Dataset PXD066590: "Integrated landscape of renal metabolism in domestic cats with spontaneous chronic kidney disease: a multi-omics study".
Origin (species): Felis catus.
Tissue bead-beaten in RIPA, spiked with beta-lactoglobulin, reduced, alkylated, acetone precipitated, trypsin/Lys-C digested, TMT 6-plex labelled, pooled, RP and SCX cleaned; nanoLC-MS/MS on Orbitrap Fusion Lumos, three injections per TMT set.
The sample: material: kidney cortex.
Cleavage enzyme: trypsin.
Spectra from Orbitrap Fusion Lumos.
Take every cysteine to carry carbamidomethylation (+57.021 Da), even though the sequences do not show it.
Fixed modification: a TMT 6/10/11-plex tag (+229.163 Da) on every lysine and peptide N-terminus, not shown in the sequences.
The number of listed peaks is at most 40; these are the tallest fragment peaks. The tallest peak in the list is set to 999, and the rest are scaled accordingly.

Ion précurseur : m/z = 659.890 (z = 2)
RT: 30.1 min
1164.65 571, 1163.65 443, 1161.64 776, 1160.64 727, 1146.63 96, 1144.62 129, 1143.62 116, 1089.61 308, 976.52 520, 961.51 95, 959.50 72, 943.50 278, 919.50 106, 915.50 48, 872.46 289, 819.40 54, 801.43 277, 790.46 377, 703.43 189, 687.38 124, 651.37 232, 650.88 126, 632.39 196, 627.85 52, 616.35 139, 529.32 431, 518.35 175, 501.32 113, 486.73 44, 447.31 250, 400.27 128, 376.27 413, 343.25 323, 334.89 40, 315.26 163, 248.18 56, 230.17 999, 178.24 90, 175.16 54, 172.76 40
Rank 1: LGESANAAK
Confidence: 0.99
Molecular formula: C51[13C]8H101N13[15N]2O18 | Intensity explained: 62% | Cleavages seen: 8 of 8 | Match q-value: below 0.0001 | Protein match: Sideroflexin-1 (SFXN1, A0ABI7ZSE8) | Species: Felis catus | Neutral mass: 1317.765 Da | Order not fixed by the main ion series: none
Identified fragments:
376.27	y(1)+
447.31	y(2)+
518.35	y(3)+
632.39	y(4)+
703.43	y(5)+
790.46	y(6)+
919.50	y(7)+
976.52	y(8)+
343.25	b(1)+
400.27	b(2)+
529.32	b(3)+
616.35	b(4)+
687.38	b(5)+
801.43	b(6)+
872.46	b(7)+
943.50	b(8)+
959.50	y(8)-NH3+
315.26	a(1)+
501.32	a(3)+
915.50	a(8)+
650.88	parent-H2O++
651.37	parent-NH3++
230.17	cleaved tag